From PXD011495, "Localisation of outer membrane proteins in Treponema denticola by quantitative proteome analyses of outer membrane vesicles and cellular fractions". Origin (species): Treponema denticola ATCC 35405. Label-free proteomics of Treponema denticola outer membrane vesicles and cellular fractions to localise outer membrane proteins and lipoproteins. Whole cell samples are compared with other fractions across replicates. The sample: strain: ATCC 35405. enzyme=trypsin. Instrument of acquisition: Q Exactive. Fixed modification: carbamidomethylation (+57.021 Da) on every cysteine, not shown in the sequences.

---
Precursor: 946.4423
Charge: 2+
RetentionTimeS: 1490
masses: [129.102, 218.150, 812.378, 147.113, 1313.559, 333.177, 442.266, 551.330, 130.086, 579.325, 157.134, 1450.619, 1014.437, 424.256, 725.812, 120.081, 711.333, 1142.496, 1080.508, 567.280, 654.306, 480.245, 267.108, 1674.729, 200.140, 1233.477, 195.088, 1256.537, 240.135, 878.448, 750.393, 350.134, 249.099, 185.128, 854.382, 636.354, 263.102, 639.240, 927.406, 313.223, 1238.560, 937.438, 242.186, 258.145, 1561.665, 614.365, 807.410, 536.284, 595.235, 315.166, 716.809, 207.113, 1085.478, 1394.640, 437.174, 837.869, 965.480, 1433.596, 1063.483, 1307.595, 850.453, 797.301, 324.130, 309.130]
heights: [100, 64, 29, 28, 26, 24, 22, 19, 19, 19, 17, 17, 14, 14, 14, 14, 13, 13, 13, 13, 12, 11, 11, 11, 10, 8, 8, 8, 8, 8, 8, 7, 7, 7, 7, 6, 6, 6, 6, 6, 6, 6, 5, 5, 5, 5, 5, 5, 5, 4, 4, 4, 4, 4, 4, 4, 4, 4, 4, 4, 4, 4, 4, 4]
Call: ALKEHGNGASDTGSSFDAK
Reliability: almost certain, 99%
Other contenders: -
Formula: C78H122N24O31 | Calculated mass: 1890.8708 Da | Bonds covered: 17 of 18 | Source protein: KaiC-like domain-containing protein (TDE_1050, Q73NV2) | Taxon: Treponema denticola | Order not fixed by the main ion series: A1-L2
Explained peaks: 129.10 is y1-H2O, 218.15 is y2, 812.38 is y8, 147.11 is y1, 1313.56 is y14, 333.18 is y3, 442.27 is b4, 551.33 is a5, 130.09 is y1-NH3, 579.33 is b5, 157.13 is a2, 1450.62 is y15, 1014.44 is y10, 424.26 is b4-H2O, 725.81 is y15^2+, 120.08 is imm F, 711.33 is y7, 1142.50 is y12, 1080.51 is b11, 567.28 is y5, 654.31 is y6, 480.25 is y4, 267.11 is internal EH, 1674.73 is b17, 200.14 is y2-H2O, 195.09 is internal HG, 1256.54 is y13, 240.14 is internal KE-H2O, 878.45 is b9, 750.39 is b7, 350.13 is internal SFD, 249.10 is internal EH-H2O, 185.13 is b2, 854.38 is y17^2+, 263.10 is internal FD, 927.41 is y9, 313.22 is b3, 937.44 is precursor-H2O^2+, 242.19 is internal LK, 258.15 is internal KE, 807.41 is b8, 315.17 is y3-H2O, 716.81 is y15-H2O^2+, 1085.48 is y11, 1394.64 is b15-H2O, 837.87 is b17^2+, 965.48 is b10, 1433.60 is y15-NH3, 1063.48 is b11-NH3, 1307.60 is b14-H2O, 850.45 is a9, 324.13 is internal EHG, 309.13 is internal HGN